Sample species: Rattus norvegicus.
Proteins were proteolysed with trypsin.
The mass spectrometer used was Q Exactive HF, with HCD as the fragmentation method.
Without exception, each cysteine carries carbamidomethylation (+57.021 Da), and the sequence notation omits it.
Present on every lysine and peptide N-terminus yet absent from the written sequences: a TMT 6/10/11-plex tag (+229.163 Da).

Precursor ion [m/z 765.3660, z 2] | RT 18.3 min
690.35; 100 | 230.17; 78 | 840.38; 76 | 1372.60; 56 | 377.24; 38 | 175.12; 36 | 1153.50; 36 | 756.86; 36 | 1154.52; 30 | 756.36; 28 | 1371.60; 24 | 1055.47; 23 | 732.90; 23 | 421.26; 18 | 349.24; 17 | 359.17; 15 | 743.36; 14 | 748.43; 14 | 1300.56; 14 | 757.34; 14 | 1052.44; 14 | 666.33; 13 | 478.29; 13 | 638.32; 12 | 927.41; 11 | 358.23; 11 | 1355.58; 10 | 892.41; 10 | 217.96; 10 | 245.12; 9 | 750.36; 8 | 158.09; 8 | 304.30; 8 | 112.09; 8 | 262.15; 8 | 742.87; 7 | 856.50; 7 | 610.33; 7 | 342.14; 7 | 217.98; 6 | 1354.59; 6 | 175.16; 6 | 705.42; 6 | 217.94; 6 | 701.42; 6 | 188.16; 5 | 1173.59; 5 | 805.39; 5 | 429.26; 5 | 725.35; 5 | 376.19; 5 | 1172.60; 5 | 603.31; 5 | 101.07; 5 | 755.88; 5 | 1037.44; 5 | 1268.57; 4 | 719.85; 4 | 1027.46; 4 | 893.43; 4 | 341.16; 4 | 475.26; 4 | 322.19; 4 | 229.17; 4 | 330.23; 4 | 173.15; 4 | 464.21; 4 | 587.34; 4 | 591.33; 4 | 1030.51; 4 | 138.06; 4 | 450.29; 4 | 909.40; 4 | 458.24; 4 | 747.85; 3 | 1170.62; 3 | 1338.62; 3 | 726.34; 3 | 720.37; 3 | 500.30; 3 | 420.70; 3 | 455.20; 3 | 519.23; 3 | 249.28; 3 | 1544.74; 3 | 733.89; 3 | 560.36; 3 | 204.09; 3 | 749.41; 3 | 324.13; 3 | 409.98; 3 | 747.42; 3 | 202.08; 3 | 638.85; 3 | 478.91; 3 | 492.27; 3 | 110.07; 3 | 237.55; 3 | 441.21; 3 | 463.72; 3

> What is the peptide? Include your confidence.
  FTCSDSQVNSR 99%

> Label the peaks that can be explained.
101.07 imm. Q
112.09 imm. R-NH3
158.09 y1-NH3
175.12 y1
202.08 int. NS
230.17 cleaved tag
245.12 y2-NH3
262.15 y2
349.24 a1
359.17 y3-NH3
376.19 y3
377.24 b1
450.29 a2
458.24 y4-NH3
475.26 y4
478.29 b2
603.31 y5
610.33 a3
638.32 b3
690.35 y6
725.35 b4
756.36 parent-H2O++
756.86 parent-NH3++
805.39 y7
840.38 b5
892.41 y8
909.40 b6-H2O
927.41 b6
1027.46 a7
1037.44 b7-H2O
1052.44 y9
1055.47 b7
1153.50 y10
1154.52 b8
1268.57 b9
1355.58 b10

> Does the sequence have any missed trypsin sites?
No.

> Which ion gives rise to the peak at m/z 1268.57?
mz=1268.57; ion=b9; description=the first 9 residues (FTCSDSQVN), charge 1+